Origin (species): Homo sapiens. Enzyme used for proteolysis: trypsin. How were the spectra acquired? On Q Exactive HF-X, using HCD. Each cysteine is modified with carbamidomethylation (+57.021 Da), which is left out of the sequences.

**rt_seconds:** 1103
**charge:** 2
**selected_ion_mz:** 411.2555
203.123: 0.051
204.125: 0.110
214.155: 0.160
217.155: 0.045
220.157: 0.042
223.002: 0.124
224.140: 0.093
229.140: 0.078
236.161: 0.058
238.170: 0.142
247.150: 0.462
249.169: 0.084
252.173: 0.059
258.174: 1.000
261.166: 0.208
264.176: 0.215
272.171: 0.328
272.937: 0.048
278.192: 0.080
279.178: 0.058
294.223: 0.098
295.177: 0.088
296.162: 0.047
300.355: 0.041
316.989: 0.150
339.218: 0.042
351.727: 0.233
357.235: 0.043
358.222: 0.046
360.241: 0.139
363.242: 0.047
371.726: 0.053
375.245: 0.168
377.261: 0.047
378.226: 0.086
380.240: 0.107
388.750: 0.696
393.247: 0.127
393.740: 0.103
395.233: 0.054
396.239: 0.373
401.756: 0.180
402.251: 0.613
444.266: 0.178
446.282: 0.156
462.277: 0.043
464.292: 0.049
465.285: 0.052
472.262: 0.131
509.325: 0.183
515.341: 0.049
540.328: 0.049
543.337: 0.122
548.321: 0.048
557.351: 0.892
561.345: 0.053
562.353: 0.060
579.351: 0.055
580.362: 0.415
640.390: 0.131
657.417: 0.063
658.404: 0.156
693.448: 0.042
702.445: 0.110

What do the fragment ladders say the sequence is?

The precursor, m/z 411.2555 with charge state 2+, has neutral mass 820.496 Da.

y series (read from the C-terminus; start 19.018, water plus a proton):
y ion 238.170: +219.152 = a gap that this step does not resolve
y ion 339.218: +101.048 = T
y ion 396.239: +57.021 = G
y ion 509.325: +113.086 = L/I
y ion 580.362: +71.037 = A
y ion 693.448: +113.086 = L/I
What is left from the last y ion to MH+: 128.06 = Q

From these steps alone: QLALGT(219.152 Da). Mass does not tell L from I, so L stands for either.

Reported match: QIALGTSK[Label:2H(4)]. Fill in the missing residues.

SK[Label:2H(4)] weighs 219.152, for the gap of 219.152.
The whole peptide comes to 820.496 Da, against 820.496 measured.

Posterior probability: 0.99
Labelled peaks: 402.25 prec-H2O²⁺, 580.36 y6, 396.24 y4, 509.33 y5, 214.16 a2, 238.17 y2, 224.14 b2-H2O, 295.18 b3-H2O, 378.23 y4-H2O, 562.35 y6-H2O, 465.29 b5-H2O, 296.16 b3-NH3, 220.16 y2-H2O, 339.22 y3, 693.45 y7